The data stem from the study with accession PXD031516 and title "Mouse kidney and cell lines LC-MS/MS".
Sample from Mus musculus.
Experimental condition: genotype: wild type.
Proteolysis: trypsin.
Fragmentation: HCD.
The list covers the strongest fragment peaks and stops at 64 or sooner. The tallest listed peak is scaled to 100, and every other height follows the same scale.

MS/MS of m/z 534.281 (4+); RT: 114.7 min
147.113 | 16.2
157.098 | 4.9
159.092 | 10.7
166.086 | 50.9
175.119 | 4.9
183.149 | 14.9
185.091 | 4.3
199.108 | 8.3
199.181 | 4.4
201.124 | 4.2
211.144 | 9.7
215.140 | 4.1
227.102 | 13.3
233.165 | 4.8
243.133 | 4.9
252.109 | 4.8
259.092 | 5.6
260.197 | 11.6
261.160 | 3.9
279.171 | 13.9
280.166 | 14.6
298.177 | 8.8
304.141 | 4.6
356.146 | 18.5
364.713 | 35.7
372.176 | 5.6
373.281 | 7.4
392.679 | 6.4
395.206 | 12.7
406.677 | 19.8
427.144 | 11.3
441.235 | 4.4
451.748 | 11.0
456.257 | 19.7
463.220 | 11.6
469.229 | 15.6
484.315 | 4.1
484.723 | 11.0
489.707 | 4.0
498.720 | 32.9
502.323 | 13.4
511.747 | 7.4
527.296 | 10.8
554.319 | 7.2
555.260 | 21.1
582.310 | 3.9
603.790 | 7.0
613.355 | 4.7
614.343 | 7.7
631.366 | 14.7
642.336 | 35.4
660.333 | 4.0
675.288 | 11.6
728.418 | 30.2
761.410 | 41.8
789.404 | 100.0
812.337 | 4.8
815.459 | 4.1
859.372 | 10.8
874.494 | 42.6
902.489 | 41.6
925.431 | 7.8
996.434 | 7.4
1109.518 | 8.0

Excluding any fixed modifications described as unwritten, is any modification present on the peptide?
No, nothing to report.

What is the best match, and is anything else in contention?
SPHNFEFHLPLSPEELLK
P(correct): 0.99

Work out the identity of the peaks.
364.71 y6 2+; 498.72 b8 2+; 728.42 y6; 555.26 b9 2+; 456.26 y8-NH3 2+; 356.15 int PEE; 147.11 y1; 469.23 int PEEL; 631.37 y5; 280.17 int PLS-H2O; 502.32 y4; 260.20 y2; 859.37 b7; 298.18 int PLS; 1109.52 b9; 614.34 y5-NH3; 373.28 y3; 996.43 b8; 603.79 b10 2+; 372.18 int EEL; 157.10 a2; 613.36 y5-H2O; 304.14 b3-H2O; 185.09 b2; 484.32 y4-H2O; 660.33 b11 2+; 582.31 int PEELL

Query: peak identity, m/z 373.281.
m/z 373.281 corresponds to y3, i.e. the last 3 residues (LLK), charge 1+.